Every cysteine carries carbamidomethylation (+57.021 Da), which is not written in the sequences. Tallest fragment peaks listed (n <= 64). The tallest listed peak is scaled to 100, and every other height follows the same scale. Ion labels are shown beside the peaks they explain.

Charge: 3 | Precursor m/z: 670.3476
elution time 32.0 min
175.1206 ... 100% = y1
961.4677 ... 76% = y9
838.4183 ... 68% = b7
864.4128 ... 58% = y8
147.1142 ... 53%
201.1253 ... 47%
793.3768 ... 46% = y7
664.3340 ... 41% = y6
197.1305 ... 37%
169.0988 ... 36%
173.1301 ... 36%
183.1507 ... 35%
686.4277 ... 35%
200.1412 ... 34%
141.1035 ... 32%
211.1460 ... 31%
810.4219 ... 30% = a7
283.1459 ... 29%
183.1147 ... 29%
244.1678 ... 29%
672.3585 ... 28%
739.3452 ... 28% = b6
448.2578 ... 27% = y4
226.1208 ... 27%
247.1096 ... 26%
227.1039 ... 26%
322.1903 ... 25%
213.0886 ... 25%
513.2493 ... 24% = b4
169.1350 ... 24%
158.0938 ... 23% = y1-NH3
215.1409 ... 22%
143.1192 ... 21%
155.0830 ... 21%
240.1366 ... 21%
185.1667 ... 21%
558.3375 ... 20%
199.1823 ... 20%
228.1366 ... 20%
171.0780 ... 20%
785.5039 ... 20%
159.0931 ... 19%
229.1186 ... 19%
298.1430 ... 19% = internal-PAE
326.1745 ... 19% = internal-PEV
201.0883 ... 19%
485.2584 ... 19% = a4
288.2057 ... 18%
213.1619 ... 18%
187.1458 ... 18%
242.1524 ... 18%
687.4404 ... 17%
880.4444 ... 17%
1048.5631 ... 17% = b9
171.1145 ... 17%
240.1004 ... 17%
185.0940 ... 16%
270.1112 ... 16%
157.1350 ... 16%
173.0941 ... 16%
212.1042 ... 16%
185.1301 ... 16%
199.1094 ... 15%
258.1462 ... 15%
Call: LFDHPEVPIPAESESVSR [0.99]
Mods: none
Theoretical neutral mass: 2007.9902 Da
Mass error: +15.3 ppm
Explained intensity: 34%
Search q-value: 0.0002
Protein: Fatty acid synthase (Fasn, P12785)
Position in protein: 968-985
Observed mass: 2008.021 Da
Stretches of unproven order: L1-H4, P5-E6, P8-I9, S13-E14, S15-S17

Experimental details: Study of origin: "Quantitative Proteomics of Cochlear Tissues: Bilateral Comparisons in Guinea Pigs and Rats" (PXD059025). Organisms in this study: Rattus norvegicus and Cavia porcellus. Sample conditions: run type: fraction series; material: cochlea (whole tissue); health: healthy; extract: SDS-PAGE in-gel trypsin digest; fraction: gel slice 2. Digestion was done with trypsin. Acquisition details: instrument Q Exactive, fragmentation HCD.